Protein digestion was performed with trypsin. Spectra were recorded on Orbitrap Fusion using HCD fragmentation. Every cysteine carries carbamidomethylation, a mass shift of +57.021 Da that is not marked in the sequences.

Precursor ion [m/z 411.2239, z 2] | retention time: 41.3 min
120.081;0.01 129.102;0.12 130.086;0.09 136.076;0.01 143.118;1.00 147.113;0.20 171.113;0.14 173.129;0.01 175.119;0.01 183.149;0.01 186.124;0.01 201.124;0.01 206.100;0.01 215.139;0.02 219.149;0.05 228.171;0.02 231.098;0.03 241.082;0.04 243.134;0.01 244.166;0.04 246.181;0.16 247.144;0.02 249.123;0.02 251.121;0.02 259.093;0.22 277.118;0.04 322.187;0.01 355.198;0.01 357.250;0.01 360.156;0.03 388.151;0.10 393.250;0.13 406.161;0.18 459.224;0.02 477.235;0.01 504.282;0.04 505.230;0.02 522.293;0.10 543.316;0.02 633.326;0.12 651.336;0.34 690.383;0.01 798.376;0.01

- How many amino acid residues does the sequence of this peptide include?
  7 amino acid residues.

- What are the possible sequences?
  GLEEFVK
Confidence in the match: 0.99

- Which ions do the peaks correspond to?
  y(1) 147.113, y(2) 246.181, y(3) 393.250, y(4) 522.293, y(5) 651.336, b(2) 171.113, y(1)-H2O 129.102, y(1)-NH3 130.086, y(2)-H2O 228.171, y(4)-H2O 504.282, y(5)-H2O 633.326, a(2) 143.118, int LE-CO 215.139, int FV-CO 219.149, int EE-CO 231.098, int EE-H2O 241.082, int LE 243.134, int FV 247.144, int EF-CO 249.123, int EE 259.093, int EF 277.118, int EEF-H2O 388.151, int EEF 406.161, int EEFV 505.230, Imm-F 120.081